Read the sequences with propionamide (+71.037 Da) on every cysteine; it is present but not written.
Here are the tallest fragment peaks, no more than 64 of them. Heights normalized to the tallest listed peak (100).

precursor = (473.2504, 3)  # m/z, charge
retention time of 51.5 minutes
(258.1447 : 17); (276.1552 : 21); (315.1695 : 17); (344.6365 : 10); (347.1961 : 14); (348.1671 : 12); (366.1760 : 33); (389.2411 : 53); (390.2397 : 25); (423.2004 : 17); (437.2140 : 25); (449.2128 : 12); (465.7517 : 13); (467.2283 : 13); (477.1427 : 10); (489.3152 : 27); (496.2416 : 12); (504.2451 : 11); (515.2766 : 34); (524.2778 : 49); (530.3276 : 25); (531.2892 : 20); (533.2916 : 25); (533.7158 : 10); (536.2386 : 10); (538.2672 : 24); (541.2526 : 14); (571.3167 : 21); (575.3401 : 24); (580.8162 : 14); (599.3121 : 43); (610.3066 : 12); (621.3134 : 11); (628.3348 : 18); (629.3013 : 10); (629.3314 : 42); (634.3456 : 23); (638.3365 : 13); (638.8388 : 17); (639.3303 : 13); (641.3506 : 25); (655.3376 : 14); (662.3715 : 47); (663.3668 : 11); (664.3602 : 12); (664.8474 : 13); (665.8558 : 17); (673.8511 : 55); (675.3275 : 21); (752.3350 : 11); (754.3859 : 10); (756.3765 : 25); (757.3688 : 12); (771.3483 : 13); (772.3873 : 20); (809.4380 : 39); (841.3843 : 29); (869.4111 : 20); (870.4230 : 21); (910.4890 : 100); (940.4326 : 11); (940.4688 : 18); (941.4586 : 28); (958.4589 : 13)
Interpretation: AADIHTFSSVLEK
Confidence: 0.99
Close rivals: none in contention
PTMs: none; Chemical formula: C63H100N16O21; Theoretical neutral mass: 1416.7249 Da; Backbone bonds with an ion: 10 of 12; Protein: Membrane-associated phosphatidylinositol transfer protein 3 (PITPNM3, Q9BZ71); Protein positions: 151-163; Precursor neutral mass: 1416.729 Da
Ions assigned: 258.1447 y2-18, 276.1552 y2, 366.1760 internal DIH, 389.2411 y3, 437.2140 internal ADIH, 467.2283 internal DIHT, 515.2766 y9-18^2+, 524.2778 y9^2+, 575.3401 y5, 580.8162 y10^2+, 629.3314 y11-18^2+, 638.3365 y11^2+, 638.8388 y11^2+ isotope, 662.3715 y6, 664.8474 y12-18^2+, 673.8511 y12^2+, 809.4380 y7, 910.4890 y8

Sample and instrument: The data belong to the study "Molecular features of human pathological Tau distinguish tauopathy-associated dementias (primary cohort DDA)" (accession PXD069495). Species sampled: Homo sapiens. Recorded for this sample: material: cerebral cortex; clinical group: chronic traumatic encephalopathy; extract: sarkosyl-insoluble fraction. The enzyme used for digestion was trypsin. Note that the instrument was timsTOF Pro.